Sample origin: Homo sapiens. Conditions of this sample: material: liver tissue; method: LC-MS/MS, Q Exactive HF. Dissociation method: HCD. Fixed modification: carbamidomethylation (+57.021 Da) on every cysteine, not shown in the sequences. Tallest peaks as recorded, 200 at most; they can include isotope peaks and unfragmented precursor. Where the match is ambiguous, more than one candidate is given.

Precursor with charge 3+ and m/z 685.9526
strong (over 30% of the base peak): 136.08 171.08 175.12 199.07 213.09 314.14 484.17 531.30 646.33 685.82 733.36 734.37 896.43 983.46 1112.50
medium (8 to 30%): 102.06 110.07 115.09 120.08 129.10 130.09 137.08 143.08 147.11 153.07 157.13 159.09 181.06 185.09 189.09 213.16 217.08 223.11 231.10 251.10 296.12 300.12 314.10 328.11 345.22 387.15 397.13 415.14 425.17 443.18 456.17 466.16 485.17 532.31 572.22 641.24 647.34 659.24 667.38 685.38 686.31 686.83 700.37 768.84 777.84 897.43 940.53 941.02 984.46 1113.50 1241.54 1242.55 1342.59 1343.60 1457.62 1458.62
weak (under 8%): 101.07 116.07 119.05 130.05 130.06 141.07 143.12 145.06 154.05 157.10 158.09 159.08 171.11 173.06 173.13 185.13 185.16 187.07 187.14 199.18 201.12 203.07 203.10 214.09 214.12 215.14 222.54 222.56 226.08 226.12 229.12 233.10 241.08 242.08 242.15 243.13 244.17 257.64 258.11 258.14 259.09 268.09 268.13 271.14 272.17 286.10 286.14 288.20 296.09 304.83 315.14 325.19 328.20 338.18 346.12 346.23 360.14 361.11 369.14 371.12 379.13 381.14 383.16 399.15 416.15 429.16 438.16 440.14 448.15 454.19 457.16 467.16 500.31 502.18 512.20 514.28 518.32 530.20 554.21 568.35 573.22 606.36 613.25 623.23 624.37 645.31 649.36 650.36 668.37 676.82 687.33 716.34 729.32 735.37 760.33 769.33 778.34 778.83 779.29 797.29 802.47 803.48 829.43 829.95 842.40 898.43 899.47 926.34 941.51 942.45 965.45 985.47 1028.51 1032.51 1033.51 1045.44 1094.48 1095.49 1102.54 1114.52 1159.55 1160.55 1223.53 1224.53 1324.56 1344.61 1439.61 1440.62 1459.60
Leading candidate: [Gln->pyro-Glu]-QSDTSPDTEESYSDWGLR
Estimated probability: 99%
Other contenders: none
Elemental formula: C86H122N22O37
Monoisotopic mass: 2054.8341 Da
Intensity explained: 67%
Bonds covered: 16 of 17
Stretches of unproven order: Q1-S2
Fragment assignments: 101.07 imm(Q), 102.06 imm(E), 136.08 imm(Y), 137.08 imm(Y) iso1, 143.12 GL-CO internal, 157.10 SP-CO internal, 158.09 y1-NH3, 159.09 imm(W), 171.08 a2, 171.11 GL internal, 175.12 y1, 181.06 b2-H2O, 185.09 SP internal, 189.09 TS internal, 199.07 b2, 203.07 SD internal, 203.10 TE-CO internal, 213.09 PD internal, 214.09 PD internal iso1, 217.08 DT internal, 223.11 SY-CO internal, 231.10 TE internal, 241.08 EE-H2O internal, 251.10 SY internal, 257.64 y4-NH3++, 259.09 EE internal, 268.13 TSP-H2O internal, 286.10 a3, 286.14 TSP internal, 288.20 y2, 296.09 b3-H2O, 296.12 PDT-H2O internal, 300.12 SPD internal, 314.10 b3, 314.14 PDT internal, 315.14 PDT internal iso1, 328.11 DTE-H2O internal, 328.20 y3-NH3, 345.22 y3, 346.12 DTE internal, 346.23 y3 iso1, 360.14 TEE internal, 387.15 a4, 397.13 b4-H2O, 415.14 b4, 416.15 b4 iso1, 443.18 PDTE internal, 484.17 b5-H2O, 485.17 b5-H2O iso1, 502.18 b5, 514.28 y4-NH3, 531.30 y4, 532.31 y4 iso1, 572.22 PDTEE internal, 573.22 PDTEE internal iso1, 646.33 y5, 647.34 y5 iso1, 716.34 y6-NH3, 729.32 y12++, 733.36 y6, 734.37 y6 iso1, 735.37 y6 iso2, 768.84 y13-H2O++, 769.33 y13-H2O++ iso1, 777.84 y13++, 797.29 b8-H2O, 896.43 y7, 897.43 y7 iso1, 926.34 b9-H2O, 965.45 y8-H2O, 983.46 y8, 984.46 y8 iso1, 985.47 y8 iso2, 1094.48 y9-H2O, 1095.49 y9-H2O iso1, 1112.50 y9, 1113.50 y9 iso1, 1223.53 y10-H2O, 1224.53 y10-H2O iso1, 1241.54 y10, 1242.55 y10 iso1, 1342.59 y11, 1343.60 y11 iso1, 1344.61 y11 iso2, 1439.61 y12-H2O, 1440.62 y12-H2O iso1, 1457.62 y12, 1458.62 y12 iso1